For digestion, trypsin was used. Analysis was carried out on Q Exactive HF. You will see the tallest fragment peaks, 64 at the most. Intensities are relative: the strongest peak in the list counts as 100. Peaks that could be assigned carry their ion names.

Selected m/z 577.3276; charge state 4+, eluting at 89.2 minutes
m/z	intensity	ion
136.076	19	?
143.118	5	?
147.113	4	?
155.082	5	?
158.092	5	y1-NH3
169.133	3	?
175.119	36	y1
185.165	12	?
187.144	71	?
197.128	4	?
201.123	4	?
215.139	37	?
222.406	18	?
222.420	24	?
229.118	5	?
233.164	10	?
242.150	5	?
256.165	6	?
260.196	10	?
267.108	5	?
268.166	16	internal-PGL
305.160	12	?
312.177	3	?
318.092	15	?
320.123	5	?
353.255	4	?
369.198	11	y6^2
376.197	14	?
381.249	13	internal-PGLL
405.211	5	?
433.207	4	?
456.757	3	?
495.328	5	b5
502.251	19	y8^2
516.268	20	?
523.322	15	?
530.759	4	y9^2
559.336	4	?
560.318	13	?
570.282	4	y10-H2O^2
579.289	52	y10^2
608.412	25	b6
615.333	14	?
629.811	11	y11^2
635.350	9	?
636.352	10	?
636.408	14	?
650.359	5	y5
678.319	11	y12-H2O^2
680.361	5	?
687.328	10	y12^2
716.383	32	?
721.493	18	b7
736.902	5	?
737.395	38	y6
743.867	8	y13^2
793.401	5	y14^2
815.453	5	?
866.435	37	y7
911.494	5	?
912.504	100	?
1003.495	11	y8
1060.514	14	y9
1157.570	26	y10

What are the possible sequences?
LKVPGLLVIDTPGHESFTNLR, probability 99%

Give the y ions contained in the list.
y1, y5, y6, y7, y8, y9, y10, y11, y12, y13 and y14.

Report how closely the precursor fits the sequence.
The error is +0.8 ppm, given a calculated m/z of 577.3271.